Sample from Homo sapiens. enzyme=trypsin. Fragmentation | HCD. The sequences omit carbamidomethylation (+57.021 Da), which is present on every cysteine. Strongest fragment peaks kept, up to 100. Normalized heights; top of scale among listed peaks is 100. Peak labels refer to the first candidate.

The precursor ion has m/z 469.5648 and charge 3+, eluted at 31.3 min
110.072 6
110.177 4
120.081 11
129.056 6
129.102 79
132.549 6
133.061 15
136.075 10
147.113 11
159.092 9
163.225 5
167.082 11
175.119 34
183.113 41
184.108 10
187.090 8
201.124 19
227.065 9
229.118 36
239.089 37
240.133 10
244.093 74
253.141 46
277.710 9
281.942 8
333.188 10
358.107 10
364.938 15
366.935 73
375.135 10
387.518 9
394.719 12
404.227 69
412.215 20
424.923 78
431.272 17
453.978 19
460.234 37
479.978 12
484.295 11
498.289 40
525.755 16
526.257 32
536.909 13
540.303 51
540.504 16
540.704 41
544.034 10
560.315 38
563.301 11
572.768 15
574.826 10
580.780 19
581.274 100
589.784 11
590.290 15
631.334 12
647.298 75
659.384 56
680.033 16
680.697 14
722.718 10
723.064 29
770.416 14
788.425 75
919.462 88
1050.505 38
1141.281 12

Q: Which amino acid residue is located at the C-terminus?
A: It is lysine (K).

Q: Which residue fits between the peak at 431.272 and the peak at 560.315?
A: Here the gap is 129.043, a match for glutamate (E) with its residue mass of 129.043.

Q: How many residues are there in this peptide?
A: A total of 11 residues.

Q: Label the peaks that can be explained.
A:
ion	m/z
y1-H2O	129.102
y1	147.113
a2	201.124
b2	229.118
int. DQM	375.135
y6^2	394.719
y3	431.272
y7^2	460.234
y8^2	525.755
y4	560.315
y9-H2O^2	580.780
y9-NH3^2	581.274
y9^2	589.784
y9^2 13C	590.290
y10^2	647.298
y5	659.384
y6-H2O	770.416
y6	788.425
y7	919.462
y8	1050.505

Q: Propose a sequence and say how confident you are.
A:
  LDQMMEVERQK (99%)

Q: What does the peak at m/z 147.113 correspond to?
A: The peak at m/z 147.113 comes from y1, that is, the last residue (K), charge 1+.